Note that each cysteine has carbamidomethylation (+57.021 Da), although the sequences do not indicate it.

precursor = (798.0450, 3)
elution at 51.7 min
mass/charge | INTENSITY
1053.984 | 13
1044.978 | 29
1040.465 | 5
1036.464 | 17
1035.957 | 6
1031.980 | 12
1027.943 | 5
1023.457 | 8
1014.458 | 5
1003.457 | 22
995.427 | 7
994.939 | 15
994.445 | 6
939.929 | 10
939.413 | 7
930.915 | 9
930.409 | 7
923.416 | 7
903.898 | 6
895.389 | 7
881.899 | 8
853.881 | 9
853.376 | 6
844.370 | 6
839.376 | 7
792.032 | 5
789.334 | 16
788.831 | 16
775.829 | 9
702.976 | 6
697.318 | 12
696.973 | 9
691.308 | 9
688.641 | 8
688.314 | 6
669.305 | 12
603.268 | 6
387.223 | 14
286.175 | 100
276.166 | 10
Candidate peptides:
  QDLRQSQEASNHSSHTAQTPGI | about even
Matched peaks:
y3	286.175
b19-H2O++	1044.978
b18++	1003.457
b18-NH3++	994.939
y4	387.223
b19++	1053.984
b17-NH3++	930.915
b15++ isotope	853.881
b17++	939.413
b17-H2O++	930.409
b16-NH3++	895.389
b15++	853.376
b16++	903.898
b15-H2O++	844.370
b18-H2O++	994.445
prec-H2O+++	792.032

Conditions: Species in the dataset: Homo sapiens and Mus musculus. The protease used was trypsin. The instrument was Q Exactive.